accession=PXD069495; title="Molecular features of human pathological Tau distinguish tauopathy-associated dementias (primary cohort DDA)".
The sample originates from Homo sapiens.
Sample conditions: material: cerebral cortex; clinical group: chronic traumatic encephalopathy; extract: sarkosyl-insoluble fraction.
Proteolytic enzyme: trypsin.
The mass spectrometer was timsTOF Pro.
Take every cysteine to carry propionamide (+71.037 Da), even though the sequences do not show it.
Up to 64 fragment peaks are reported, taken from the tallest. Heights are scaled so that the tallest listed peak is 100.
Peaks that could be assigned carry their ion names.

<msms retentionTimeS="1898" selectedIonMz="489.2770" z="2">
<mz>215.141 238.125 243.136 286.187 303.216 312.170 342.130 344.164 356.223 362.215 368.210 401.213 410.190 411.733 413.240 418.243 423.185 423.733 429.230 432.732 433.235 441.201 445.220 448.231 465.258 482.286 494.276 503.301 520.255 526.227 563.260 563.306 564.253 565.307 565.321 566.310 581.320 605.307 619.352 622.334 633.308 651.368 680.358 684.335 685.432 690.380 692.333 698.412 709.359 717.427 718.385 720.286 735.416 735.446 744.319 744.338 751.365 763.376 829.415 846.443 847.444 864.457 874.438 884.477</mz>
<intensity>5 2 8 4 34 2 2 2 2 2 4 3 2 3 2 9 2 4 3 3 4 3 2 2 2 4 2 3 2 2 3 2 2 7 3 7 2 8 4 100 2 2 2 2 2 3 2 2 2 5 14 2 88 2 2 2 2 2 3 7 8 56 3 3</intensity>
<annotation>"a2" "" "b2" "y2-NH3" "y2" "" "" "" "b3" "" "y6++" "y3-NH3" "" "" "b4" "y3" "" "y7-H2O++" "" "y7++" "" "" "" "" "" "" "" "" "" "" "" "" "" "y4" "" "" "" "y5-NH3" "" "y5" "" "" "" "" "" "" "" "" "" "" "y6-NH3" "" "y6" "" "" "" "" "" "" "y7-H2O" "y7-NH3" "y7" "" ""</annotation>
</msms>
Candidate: IEIGFDKR
Posterior probability: 99%
Modified residues: none; Formula: C44H72N12O13; Calculated monoisotopic mass: 976.5342 Da; Intensity explained: 77%; Source protein: Unconventional myosin-Va (MYO5A, Q9Y4I1); Protein positions: 224-231; Order not fixed by the main ion series: K7-R8